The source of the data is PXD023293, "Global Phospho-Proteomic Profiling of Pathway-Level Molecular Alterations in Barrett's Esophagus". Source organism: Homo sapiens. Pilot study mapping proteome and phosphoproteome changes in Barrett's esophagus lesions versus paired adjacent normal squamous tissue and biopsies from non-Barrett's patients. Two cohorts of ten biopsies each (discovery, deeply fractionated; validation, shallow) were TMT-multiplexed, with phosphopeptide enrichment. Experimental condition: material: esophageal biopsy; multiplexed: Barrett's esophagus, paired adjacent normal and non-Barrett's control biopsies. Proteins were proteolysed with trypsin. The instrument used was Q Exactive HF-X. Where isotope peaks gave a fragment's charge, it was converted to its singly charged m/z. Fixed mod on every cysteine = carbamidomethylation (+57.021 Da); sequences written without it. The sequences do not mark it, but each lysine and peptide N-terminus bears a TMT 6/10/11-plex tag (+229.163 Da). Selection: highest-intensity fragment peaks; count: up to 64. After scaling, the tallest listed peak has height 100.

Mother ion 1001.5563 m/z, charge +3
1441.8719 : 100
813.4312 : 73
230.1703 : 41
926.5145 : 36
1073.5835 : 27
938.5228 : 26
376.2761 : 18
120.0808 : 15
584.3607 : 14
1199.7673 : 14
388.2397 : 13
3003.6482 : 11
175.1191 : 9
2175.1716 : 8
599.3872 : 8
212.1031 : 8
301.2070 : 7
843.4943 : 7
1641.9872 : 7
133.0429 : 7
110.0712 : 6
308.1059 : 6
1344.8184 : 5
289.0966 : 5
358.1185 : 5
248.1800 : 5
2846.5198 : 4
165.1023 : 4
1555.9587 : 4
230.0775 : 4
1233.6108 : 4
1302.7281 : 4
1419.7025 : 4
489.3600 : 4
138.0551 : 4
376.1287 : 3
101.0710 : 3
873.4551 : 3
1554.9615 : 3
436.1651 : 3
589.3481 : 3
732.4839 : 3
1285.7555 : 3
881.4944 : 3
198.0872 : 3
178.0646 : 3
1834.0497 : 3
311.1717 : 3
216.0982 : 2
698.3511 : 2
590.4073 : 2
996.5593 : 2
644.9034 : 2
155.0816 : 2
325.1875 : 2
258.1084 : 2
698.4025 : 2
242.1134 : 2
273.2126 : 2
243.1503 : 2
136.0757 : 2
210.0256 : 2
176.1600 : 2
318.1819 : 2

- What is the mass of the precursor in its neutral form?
  3001.647 Da, where the mass equals 3 times (m/z − 1.00728).

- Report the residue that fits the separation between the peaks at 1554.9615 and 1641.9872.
  A gap of 87.0257 fits serine (S), residue mass 87.0320.

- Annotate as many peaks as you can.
  y1 at 175.1191; y5 at 599.3872; y10 at 1344.8184; y11 at 1441.8719; y12 at 1554.9615; y13 at 1641.9872; b1 at 301.2070; b2 at 388.2397; b4 at 584.3607; b5 at 698.4025; b6 at 813.4312; b7 at 926.5145; b8 at 1073.5835; b9 at 1233.6108; a1 at 273.2126; PG internal at 155.0816; QS-H2O internal at 198.0872; QS internal at 216.0982; ND internal at 230.0775; PGS internal at 242.1134; CQ internal at 289.0966; FC internal at 308.1059; PVN internal at 311.1717; CQS-H2O internal at 358.1185; CQS internal at 376.1287; FCQ internal at 436.1651; PGSPFK internal at 843.4943; Q immonium at 101.0710; F immonium at 120.0808; C(cam) immonium at 133.0429; tag ion at 230.1703; y12 isotope at 1555.9587

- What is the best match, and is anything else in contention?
  ASPVNDIFCQSLPGSPFKPLTLR 0.99